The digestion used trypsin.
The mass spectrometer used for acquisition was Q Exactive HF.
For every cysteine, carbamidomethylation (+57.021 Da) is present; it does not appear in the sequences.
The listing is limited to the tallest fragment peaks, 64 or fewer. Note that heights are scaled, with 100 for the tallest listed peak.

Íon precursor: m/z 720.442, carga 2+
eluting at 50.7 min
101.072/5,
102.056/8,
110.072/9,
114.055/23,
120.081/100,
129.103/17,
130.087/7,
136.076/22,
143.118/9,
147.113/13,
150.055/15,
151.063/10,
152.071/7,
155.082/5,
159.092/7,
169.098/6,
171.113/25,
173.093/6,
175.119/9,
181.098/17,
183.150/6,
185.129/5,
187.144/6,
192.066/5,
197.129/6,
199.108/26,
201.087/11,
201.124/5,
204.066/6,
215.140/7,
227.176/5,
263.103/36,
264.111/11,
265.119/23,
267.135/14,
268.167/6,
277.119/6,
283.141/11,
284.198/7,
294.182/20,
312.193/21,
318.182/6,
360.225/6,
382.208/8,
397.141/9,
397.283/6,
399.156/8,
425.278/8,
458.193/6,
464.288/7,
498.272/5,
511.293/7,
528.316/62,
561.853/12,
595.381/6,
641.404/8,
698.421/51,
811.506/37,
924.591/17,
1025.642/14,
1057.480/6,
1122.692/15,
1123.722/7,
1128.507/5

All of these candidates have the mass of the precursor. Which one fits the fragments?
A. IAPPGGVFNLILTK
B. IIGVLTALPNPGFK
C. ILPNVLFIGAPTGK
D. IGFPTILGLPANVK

D = IGFPTILGLPANVK. For the b and y ions, the match counts are 2 for A, 4 for B, 2 for C and 12 for D.

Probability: 0.99
Annotated peaks: 120.081 [immonium F] | 528.316 [y5] | 698.421 [y7] | 811.506 [y8] | 199.108 [int. PT] | 171.113 [b2] | 312.193 [int. PTI] | 294.182 [int. PTI-H2O] | 129.103 [y1-H2O] | 181.098 [int. PT-H2O] | 924.591 [y9] | 1122.692 [y11] | 1025.642 [y10] | 147.113 [y1] | 561.853 [y11^2+] | 283.141 [int. PAN] | 143.118 [a2] | 382.208 [int. PANV] | 641.404 [y6] | 425.278 [int. PTIL] | 130.087 [y1-NH3] | 215.140 [int. TI] | 511.293 [y5-NH3] | 284.198 [int. ILG] | 187.144 [int. TI-CO] | 268.167 [int. GLP] | 360.225 [y3] | 169.098 [int. PA] | 318.182 [b3] | 595.381 [int. PTILGL] | 197.129 [int. TI-H2O] | 397.283 [int. ILGL] | 498.272 [b5-H2O] | 227.176 [int. IL]